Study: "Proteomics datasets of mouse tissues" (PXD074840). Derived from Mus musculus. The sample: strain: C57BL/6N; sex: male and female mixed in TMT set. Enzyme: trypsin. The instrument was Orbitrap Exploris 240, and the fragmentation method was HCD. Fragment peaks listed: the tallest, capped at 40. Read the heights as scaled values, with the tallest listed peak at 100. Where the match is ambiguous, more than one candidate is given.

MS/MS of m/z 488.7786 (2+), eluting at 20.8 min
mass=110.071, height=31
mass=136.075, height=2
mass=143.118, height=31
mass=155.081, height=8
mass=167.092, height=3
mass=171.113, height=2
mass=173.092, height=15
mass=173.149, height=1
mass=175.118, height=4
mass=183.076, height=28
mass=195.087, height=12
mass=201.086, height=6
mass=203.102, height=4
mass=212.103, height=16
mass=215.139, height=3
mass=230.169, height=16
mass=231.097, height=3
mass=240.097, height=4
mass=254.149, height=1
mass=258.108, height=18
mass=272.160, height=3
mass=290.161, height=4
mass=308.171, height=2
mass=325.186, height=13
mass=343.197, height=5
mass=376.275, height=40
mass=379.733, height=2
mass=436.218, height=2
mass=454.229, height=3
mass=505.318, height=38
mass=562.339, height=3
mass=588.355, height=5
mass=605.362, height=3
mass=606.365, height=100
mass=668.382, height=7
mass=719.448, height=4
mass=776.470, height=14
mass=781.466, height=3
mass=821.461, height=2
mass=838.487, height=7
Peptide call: EAGITEK(+229.16) (99%)
Modifications: a TMT 6/10/11-plex tag on K7
Molecular formula: C39[13C]4H74N9[15N]O15
Calculated monoisotopic mass: 975.5440 Da
Error: -1.3 ppm
Matched intensity: 74%
Backbone bonds with an ion: 5 of 6
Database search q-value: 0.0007
Protein match: Triosephosphate isomerase (Tpi1, P17751)
Position in protein: 136-142
Protein's organism: Mus musculus
Residues the ladder does not order: E1-A2
Annotation: 376.275 y1 +K(+229.16), 505.318 y2 +E, 606.365 y3 +T, 719.448 y4 +I, 776.470 y5 +G, 201.086 b2 +EA, 258.108 b3 +G, 588.355 y3-H2O, 379.733 y5-H2O++, 183.076 b2-H2O, 240.097 b3-H2O, 454.229 b5-H2O, 173.092 a2, 143.118 int. GI-CO, 171.113 int. GI, 203.102 int. TE-CO, 215.139 int. IT, 231.097 int. TE, 254.149 int. GIT-H2O, 272.160 int. GIT, 343.197 int. AGIT, 230.169 whole tag